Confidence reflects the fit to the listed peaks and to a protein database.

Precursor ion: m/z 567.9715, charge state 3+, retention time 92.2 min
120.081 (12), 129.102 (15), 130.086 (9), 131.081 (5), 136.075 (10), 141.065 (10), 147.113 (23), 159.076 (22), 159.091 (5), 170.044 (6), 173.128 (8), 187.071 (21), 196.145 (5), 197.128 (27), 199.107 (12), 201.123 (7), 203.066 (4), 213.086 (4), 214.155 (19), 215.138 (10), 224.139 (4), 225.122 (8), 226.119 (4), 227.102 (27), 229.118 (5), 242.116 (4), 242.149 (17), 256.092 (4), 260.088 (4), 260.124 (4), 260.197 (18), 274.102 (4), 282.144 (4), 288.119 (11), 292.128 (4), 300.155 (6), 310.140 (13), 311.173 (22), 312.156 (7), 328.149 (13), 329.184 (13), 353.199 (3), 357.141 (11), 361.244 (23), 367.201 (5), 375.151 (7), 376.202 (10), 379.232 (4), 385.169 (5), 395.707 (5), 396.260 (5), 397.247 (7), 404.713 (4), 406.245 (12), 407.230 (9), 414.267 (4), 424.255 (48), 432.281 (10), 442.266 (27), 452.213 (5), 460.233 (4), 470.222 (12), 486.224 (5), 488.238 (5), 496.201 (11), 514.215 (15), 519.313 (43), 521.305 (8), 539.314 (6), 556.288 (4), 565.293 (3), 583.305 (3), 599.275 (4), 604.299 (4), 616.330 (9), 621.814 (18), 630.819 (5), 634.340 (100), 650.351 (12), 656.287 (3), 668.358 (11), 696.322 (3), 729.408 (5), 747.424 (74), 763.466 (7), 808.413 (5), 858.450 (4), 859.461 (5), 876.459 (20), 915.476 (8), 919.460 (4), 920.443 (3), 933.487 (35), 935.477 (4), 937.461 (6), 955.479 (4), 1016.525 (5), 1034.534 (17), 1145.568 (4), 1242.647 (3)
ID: QLSLPETGELDSATLK
Reliability: 99%
Mods: none; Mass error: +5.5 ppm; Intensity explained: 80%; Source protein: Matrix metalloproteinase-9 (MMP9, P14780); Protein positions: 77-92
Annotation: y1-18 129.102, y1-17 130.086, internal TG-28 131.081, internal TG-18 141.065, y1 147.113, internal TG 159.076, internal LS-28 173.128, internal GE 187.071, internal TL-18 197.128, internal PE-28 199.107, internal LS 201.123, internal DS 203.066, a2 214.155, internal TL 215.138, b2-18 224.139, b2-17 225.122, internal PE 227.102, internal LD 229.118, b2 242.149, internal DSA-18 256.092, internal SAT 260.124, y2 260.197, internal DSA 274.102, internal GEL-18 282.144, internal ETG 288.119, internal GEL 300.155, internal PET-18 310.140, b3-18 311.173, b3-17 312.156, internal PET 328.149, b3 329.184, y3 361.244, internal DSAT 375.151, internal PETG 385.169, y4-18 414.267, b4-18 424.255, y4 432.281, b4 442.266, internal PETGE 514.215, y5 519.313, b5-18 521.305, b5 539.314, y6-18 616.330, y12-18^2 621.814, y12^2 630.819, y6 634.340, b6-18 650.351, b6 668.358, y7-18 729.408, y7 747.424, b8-18 808.413, y8-18 858.450, y8 876.459, y9-18 915.476, y9 933.487, b9-18 937.461, b9 955.479, y10-18 1016.525, y10 1034.534, y11-18 1145.568

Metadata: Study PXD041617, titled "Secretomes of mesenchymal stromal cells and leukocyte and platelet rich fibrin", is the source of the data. The sample under study is from Homo sapiens. Conditioned media (48 h supplement-free culture or L-PRF), 3 kDa ultrafiltration, BCA assay, 10 µg protein trypsin digested; 0.5 µg peptides on Ultimate 3000 nano-LC with Orbitrap Exploris 480, label-free quantitation. Digestion was done with trypsin. Fragmented using HCD.